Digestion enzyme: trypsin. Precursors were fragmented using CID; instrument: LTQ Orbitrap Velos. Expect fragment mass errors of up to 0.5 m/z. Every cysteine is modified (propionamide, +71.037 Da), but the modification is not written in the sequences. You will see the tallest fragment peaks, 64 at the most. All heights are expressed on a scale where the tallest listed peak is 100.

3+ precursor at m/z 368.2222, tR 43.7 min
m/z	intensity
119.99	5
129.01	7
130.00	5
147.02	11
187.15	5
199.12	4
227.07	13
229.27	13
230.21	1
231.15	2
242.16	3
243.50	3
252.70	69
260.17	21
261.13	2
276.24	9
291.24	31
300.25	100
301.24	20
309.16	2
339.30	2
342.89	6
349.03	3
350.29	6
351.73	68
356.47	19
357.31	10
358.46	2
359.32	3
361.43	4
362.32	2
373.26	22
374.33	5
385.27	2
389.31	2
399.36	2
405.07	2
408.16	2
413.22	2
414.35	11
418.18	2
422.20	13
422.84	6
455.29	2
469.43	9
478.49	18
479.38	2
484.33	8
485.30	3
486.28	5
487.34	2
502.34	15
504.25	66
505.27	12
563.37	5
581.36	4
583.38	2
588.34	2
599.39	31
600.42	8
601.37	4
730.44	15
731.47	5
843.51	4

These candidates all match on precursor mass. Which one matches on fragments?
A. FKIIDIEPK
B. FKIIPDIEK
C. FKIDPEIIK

Answer: C

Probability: 99%
Ions assigned: {"y1": 147.02, "y3++": 187.15, "y2-H2O": 242.16, "b4++": 252.70, "y2": 260.17, "b2": 276.24, "y5-H2O++": 291.24, "y5++": 300.25, "y3": 373.26, "y3 iso1": 374.33, "b3": 389.31, "y7++": 414.35, "b7++": 422.20, "y8-H2O++": 469.43, "y8++": 478.49, "y4-H2O": 484.33, "b4-H2O": 486.28, "b4-H2O iso1": 487.34, "y4": 502.34, "b4": 504.25, "b4 iso1": 505.27, "y5-H2O": 581.36, "y5": 599.39, "y5 iso1": 600.42, "b5": 601.37, "b6": 730.44, "b6 iso1": 731.47, "b7": 843.51}